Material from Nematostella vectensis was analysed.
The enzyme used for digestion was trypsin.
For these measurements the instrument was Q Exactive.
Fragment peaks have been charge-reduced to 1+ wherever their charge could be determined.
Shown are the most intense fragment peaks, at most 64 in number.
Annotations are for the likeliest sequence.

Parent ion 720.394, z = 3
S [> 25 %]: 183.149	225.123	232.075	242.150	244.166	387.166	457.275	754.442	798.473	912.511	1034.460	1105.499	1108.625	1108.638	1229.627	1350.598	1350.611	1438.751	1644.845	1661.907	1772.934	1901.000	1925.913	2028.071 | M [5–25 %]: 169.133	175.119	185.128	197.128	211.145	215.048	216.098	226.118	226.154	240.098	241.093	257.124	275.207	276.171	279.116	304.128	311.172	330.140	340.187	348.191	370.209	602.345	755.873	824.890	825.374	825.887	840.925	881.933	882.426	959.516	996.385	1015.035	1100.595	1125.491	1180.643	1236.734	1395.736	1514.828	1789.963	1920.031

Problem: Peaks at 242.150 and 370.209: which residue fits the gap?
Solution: Gap: 128.059 | Match: glutamine (Q) | Residue mass: 128.059

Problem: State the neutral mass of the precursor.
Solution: The value is 2158.160 Da, the product of (m/z − 1.00728) and 3.

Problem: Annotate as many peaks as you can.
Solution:
244.166: y2
602.345: y5
798.473: y7
912.511: y8
1108.638: y10
1236.734: y11
1514.828: y13
1661.907: y14
1789.963: y15
959.516: y16 2+
242.150: b2
370.209: b3
226.154: y2-H2O
1772.934: y15-NH3
1901.000: y16-NH3
2028.071: y17-H2O
1015.035: y17-NH3 2+
225.123: b2-NH3
311.172: int(PVN)

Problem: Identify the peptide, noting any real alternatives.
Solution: IQQQFMFKPVNPVETKPK (confidence 99%)

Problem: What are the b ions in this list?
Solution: b2 and b3.